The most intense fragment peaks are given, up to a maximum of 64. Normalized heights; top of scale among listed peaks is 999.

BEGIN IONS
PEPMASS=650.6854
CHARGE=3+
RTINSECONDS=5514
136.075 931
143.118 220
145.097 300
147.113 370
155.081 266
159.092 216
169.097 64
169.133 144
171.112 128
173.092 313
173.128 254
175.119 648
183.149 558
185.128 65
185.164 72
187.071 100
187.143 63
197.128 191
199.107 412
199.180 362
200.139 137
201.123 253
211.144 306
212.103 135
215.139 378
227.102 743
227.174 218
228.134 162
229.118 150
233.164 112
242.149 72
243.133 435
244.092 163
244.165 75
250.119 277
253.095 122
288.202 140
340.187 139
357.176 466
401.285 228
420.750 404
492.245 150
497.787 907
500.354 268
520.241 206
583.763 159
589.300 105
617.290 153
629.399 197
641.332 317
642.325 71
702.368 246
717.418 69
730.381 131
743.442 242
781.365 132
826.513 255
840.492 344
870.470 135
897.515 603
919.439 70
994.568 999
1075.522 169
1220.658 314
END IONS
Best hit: LENYPIPEPGPNEVLLR
Confidence: very strong, 99%
Could also be: none found
Chemical formula: C89H140N22O27
Calculated mass: 1949.0258 Da
Precursor mass error: +4.4 ppm
Bonds covered: 14 of 16
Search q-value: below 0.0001
From protein: Sorbitol dehydrogenase (SORD, Q00796)
Precursor neutral mass: 1949.034 Da
Residues whose order the peaks leave open: L1-E2, P7-E8
Fragment matches: 175.12 [y1], 288.20 [y2], 401.29 [y3], 500.35 [y4], 629.40 [y5], 743.44 [y6], 840.49 [y7], 420.75 [y7++], 897.52 [y8], 994.57 [y9], 497.79 [y9++], 1220.66 [y11], 243.13 [b2], 357.18 [b3], 520.24 [b4], 617.29 [b5], 730.38 [b6], 215.14 [a2], 492.25 [a4], 589.30 [a5], 155.08 [internal-PG], 183.15 [internal-PI-CO], 199.11 [internal-PE-CO], 199.18 [internal-LL-CO], 201.12 [internal-EV-CO], 211.14 [internal-PI], 212.10 [internal-PN], 227.10 [internal-PE], 227.17 [internal-LL], 229.12 [internal-EV], 244.09 [internal-EN], 340.19 [internal-IPE], 136.08 [imm. Y]

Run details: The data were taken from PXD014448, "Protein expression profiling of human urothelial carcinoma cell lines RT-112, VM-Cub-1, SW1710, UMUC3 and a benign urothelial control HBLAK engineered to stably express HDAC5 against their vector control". The sample is from Homo sapiens. Recorded for this sample: strain: UM-UC-3; material: cultured cells; genotype: HDAC5 overexpression (lentiviral); health: urothelial carcinoma; medium: DMEM GlutaMAX with 10% fetal calf serum. Proteins were subjected to digestion with trypsin. Fragmentation was carried out by HCD, with Q Exactive as the instrument.